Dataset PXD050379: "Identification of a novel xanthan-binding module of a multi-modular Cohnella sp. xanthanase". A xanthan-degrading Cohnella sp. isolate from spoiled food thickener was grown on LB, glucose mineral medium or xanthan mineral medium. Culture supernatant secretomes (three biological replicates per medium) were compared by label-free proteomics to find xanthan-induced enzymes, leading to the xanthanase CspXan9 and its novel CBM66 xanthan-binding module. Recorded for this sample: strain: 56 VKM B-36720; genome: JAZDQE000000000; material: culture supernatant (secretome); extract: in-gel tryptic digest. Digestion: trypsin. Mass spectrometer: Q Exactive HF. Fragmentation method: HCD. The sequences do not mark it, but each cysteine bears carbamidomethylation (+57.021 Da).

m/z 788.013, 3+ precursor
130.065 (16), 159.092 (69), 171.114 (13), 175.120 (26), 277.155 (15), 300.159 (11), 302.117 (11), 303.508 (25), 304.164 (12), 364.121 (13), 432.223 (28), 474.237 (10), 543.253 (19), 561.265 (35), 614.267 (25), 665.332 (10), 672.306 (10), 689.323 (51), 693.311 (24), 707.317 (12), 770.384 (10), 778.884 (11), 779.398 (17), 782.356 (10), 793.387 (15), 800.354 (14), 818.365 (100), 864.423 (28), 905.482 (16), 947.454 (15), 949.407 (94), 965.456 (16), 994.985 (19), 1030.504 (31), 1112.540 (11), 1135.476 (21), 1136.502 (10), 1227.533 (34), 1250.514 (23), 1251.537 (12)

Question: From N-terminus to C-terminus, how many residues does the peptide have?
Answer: The peptide has 20 residues.

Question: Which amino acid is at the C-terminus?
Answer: Arginine [R].

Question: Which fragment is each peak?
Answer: imm W (159.092); b2 (171.114); y1 (175.120); b3 (300.159); int DW (302.117); y2 (304.164); int TM[Oxidation]D (364.121); y3 (432.223); b10-H2O(2+) (474.237); y4-H2O (543.253); y4 (561.265); b12(2+) (614.267); b6 (665.332); y5-NH3 (672.306); y5 (689.323); b13(2+) (707.317); b8 (793.387); y6-H2O (800.354); y6 (818.365); b9 (864.423); b10-H2O (947.454); y7 (949.407); b10 (965.456); y8 (1135.476); b12 (1227.533); y9 (1250.514)

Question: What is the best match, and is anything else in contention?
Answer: IGEVHEGAATM[Oxidation]DWMEQEQER
Chance of being right: 99%
Other possibilities: none in contention